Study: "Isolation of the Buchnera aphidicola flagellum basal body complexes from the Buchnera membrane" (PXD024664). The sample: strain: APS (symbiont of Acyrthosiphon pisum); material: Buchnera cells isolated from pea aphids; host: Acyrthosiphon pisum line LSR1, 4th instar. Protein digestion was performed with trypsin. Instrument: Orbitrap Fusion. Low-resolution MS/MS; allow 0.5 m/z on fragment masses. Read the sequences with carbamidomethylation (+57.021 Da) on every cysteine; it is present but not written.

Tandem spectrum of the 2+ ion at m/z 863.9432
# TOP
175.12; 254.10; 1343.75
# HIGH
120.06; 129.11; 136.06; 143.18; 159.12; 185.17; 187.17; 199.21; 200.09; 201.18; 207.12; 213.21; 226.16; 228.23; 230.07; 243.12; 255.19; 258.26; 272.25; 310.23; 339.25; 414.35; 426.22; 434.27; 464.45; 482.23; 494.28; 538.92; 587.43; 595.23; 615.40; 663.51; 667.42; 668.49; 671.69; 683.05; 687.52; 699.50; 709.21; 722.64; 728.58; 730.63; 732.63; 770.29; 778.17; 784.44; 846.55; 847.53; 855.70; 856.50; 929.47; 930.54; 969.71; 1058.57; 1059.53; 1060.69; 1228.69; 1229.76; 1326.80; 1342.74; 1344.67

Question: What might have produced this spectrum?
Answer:
1. GTLINGLEFDNSYKR, probability 99%

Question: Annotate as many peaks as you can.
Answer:
- 175.12: y1
- 667.42: y5
- 929.47: y7
- 1058.57: y8
- 1228.69: y10
- 1342.74: y11
- 728.58: y12²⁺
- 159.12: b2
- 272.25: b3
- 120.06: F immonium
- 136.06: Y immonium

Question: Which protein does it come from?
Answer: FKBP-type peptidyl-prolyl cis-trans isomerase FkpA (fkpA, P57599), residues 162 to 176.